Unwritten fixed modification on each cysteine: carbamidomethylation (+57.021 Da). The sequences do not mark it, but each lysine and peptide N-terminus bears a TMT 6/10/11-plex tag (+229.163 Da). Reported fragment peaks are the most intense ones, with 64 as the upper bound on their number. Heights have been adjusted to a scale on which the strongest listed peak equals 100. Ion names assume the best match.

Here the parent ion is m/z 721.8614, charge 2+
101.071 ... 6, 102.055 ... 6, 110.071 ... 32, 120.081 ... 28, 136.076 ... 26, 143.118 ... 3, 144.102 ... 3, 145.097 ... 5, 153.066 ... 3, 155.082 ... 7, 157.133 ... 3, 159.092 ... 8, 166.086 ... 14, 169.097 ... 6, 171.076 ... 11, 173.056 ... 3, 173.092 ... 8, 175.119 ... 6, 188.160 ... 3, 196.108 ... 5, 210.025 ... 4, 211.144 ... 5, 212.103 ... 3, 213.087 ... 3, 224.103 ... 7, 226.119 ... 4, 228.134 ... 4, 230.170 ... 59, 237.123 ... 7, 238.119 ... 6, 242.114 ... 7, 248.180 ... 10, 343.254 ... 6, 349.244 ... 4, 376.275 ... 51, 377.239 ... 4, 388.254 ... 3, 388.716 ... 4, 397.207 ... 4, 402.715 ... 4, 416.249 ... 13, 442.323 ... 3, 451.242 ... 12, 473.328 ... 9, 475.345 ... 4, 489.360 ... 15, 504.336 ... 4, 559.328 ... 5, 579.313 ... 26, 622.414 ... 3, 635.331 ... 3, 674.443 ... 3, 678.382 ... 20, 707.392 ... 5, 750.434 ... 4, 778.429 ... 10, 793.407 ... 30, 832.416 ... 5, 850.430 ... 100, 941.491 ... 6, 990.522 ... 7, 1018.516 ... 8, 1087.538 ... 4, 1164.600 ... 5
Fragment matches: {"imm F": 120.081, "imm Y": 136.076, "int TA-CO": 145.097, "int GP": 155.082, "imm W": 159.092, "y1": 166.086, "int PA": 169.097, "int DG": 173.056, "int TA": 173.092, "int GPA": 226.119, "tag ion": 230.170, "y2": 237.123, "a1": 388.254, "b1": 416.249, "b2": 579.313, "b3": 678.382, "b4": 793.407, "b5-H2O": 832.416, "b5": 850.430, "a7": 990.522, "b7": 1018.516, "b8-H2O": 1087.538}
Candidate peptides:
#1 WYVDGPASTAF	99%
Mods: only the fixed ones | Elemental formula: C66[13C]4H96N13[15N]O19 | Share of listed intensity explained: 57% | Protein match: Lanosterol synthase (LSS, P48449) | Residues: 348-358 | Taxon: Homo sapiens | Neutral mass: 1441.708 Da | Cleavage: one end was not made by the enzyme | Residues the ladder does not order: P6-A7, S8-T9

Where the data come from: Species: Homo sapiens. Conditions of this sample: material: esophageal biopsy; multiplexed: Barrett's esophagus, paired adjacent normal and non-Barrett's control biopsies. enzyme=trypsin. Measured on Q Exactive HF-X. Charge deconvolution was applied to those fragments whose charge was readable.